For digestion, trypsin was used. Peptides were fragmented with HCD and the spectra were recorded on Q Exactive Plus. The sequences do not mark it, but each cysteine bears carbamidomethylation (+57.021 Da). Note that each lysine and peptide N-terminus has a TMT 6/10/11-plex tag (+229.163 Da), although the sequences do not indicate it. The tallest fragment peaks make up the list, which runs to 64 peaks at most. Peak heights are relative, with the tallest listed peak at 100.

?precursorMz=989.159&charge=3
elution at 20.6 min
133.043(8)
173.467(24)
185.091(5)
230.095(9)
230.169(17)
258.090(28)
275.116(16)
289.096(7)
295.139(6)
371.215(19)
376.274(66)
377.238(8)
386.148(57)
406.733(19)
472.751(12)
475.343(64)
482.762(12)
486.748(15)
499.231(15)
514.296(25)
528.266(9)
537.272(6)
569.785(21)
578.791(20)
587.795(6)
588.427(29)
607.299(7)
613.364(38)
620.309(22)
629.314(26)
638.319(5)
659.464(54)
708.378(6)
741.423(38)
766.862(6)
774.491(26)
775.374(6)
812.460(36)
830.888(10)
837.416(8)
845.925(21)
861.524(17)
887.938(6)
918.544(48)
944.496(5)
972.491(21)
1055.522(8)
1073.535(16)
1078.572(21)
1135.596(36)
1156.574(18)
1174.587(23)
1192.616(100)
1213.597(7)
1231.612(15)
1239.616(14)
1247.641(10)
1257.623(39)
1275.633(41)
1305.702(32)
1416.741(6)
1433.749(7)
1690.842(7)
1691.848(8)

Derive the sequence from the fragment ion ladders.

The neutral mass of the precursor (m/z 989.159, 3+) is 2964.455 Da.

The y ions, taken from the C-terminus, build up from water plus a proton (19.018):
y1 376.274: +357.256 = K(+229.16)
y2 475.343: +99.069 = V
y3 588.427: +113.084 = L/I
y4 659.464: +71.037 = A
y5 774.491: +115.027 = D
y6 861.524: +87.033 = S
y7 918.544: +57.020 = G
y8 1078.572: +160.028 = C(+57.02)
y9 1135.596: +57.024 = G
y10 1192.616: +57.020 = G
y11 1305.702: +113.086 = L/I
y12 1433.749: +128.047 = Q
y14 1690.842: +257.093 = perhaps C(+57.02) + P, or E + Q (order unknown)
Beyond the last y ion, up to the whole peptide (MH+): 1274.62 = a gap (residues unknown)

b ions in order from the N-terminus, measured from a proton (1.007):
b1 377.238: +376.231 = F with the terminal +229.16
b2 514.296: +137.058 = H
b3 613.364: +99.068 = V
b4 741.423: +128.059 = Q
b5 812.460: +71.037 = A
b6 972.491: +160.031 = C(+57.02)
b7 1073.535: +101.044 = T
b8 1174.587: +101.052 = T
b9 1275.633: +101.046 = T

Partial sequence: FHVQACTTT[gap 257.093]QLGGCGSDALVK. L is written for L/I.

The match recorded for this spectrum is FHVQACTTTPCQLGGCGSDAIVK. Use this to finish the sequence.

- PC(cam): calculated 257.083, observed 257.093
Calculated mass 2964.466 Da; observed 2964.455 Da.

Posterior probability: 0.99
Fragment matches: {"133.043": "immonium C(cam)", "230.095": "int PC-CO", "230.169": "intact tag", "258.090": "int PC", "289.096": "int CQ", "371.215": "b4^2", "376.274": "y1", "377.238": "b1", "386.148": "int PCQ", "406.733": "b5^2", "475.343": "y2", "486.748": "b6^2", "499.231": "int PCQL", "514.296": "b2", "528.266": "b7-H2O^2", "537.272": "b7^2", "578.791": "b8-H2O^2", "587.795": "b8^2", "588.427": "y3", "613.364": "b3", "629.314": "b9-H2O^2", "638.319": "b9^2", "659.464": "y4", "708.378": "y12-H2O^2", "741.423": "b4", "766.862": "b11^2", "774.491": "y5", "812.460": "b5", "830.888": "b12^2", "837.416": "y14-NH3^2", "845.925": "y14^2", "861.524": "y6", "887.938": "y15-NH3^2", "918.544": "y7", "944.496": "a6", "972.491": "b6", "1055.522": "b7-H2O", "1073.535": "b7", "1078.572": "y8", "1135.596": "y9", "1156.574": "b8-H2O", "1174.587": "b8", "1192.616": "y10", "1247.641": "a9", "1257.623": "b9-H2O", "1275.633": "b9", "1305.702": "y11", "1416.741": "y12-NH3", "1433.749": "y12", "1690.842": "y14", "1691.848": "y14+i"}